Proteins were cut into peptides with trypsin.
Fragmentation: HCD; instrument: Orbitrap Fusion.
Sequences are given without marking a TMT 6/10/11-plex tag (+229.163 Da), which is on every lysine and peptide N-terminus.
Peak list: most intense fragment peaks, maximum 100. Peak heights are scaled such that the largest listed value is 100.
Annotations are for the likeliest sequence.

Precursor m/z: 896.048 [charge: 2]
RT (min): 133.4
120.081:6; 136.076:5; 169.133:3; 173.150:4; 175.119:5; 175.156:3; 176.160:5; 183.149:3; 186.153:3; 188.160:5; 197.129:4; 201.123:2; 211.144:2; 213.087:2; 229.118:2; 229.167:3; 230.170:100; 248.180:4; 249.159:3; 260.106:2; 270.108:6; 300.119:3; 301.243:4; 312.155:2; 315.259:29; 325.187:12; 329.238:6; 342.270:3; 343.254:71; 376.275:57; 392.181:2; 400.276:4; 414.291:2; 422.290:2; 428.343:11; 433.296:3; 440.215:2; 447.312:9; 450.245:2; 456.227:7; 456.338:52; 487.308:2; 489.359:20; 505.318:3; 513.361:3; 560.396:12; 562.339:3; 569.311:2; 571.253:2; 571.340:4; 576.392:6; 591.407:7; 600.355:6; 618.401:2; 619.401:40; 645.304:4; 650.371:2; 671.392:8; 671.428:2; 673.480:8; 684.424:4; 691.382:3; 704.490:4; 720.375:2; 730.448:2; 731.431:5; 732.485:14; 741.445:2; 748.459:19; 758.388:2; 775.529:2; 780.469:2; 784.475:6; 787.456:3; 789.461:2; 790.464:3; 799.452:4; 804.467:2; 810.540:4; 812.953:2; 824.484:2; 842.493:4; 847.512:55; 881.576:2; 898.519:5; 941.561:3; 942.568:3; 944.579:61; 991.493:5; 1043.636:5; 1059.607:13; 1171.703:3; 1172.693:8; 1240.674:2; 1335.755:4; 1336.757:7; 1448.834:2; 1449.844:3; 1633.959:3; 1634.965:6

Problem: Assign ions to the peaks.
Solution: 136.076 imm(Y), 169.133 internal PV-CO, 197.129 internal PV, 201.123 internal ID-CO, 213.087 internal DP, 229.118 internal ID, 230.170 tag ion, 260.106 internal QM, 312.155 internal DPV, 315.259 a1, 325.187 internal PVQ, 343.254 b1, 376.275 y1, 392.181 internal YID, 428.343 a2, 440.215 internal DPVQ, 456.227 internal PVQM, 456.338 b2, 489.359 y2, 569.311 internal PVQMI, 591.407 a3, 619.401 b3, 704.490 a4, 730.448 y4-H2O, 731.431 y4-NH3, 732.485 b4, 748.459 y4, 847.512 b5, 1043.636 b7, 1059.607 y7, 1171.703 b8, 1172.693 y8, 1335.755 y9, 1336.757 y9 iso1, 1448.834 y10, 1449.844 y10 iso1

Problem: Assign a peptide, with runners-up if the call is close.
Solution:
- LIYIDPVQMIK	secure

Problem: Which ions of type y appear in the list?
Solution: y1, y2, y4, y7, y8, y9 and y10.

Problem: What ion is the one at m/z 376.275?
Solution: m/z 376.275 corresponds to y1, i.e. the last residue (K), charge 1+.